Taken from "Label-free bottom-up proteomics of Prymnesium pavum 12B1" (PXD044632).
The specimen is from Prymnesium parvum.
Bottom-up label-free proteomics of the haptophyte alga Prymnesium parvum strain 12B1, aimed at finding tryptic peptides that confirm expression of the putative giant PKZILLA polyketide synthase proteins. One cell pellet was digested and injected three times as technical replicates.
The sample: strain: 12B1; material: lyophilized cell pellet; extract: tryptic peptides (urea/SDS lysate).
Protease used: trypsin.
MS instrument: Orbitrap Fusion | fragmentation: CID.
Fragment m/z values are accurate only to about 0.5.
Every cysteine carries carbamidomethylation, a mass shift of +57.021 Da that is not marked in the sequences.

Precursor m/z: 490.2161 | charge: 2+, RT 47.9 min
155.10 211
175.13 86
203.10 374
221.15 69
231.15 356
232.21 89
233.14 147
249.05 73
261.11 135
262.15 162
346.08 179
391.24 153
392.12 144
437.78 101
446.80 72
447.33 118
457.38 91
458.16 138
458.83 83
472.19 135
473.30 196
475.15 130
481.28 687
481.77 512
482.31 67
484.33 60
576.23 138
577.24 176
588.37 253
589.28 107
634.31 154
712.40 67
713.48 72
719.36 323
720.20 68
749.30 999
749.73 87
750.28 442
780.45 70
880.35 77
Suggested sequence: VMDGWESR
How sure: secure
Next best: none
Modifications: none
Molecular formula: C41H62N12O14S
Calculated mass: 978.4229 Da
Explained intensity: 46%
Bond coverage: 7 of 7
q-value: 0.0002
Protein match: Allantoicase domain-containing protein (AB1Y20_002903, A0AB34JAF7)
Precursor neutral mass: 978.418 Da
Stretches of unproven order: none
Peak assignments: 175.13 is y1+; 203.10 is a2+; 231.15 is b2+; 262.15 is y2+; 346.08 is b3+; 391.24 is y3+; 481.28 is parent-H2O++; 577.24 is y4+; 589.28 is b5+; 634.31 is y5+; 749.30 is y6+; 880.35 is y7+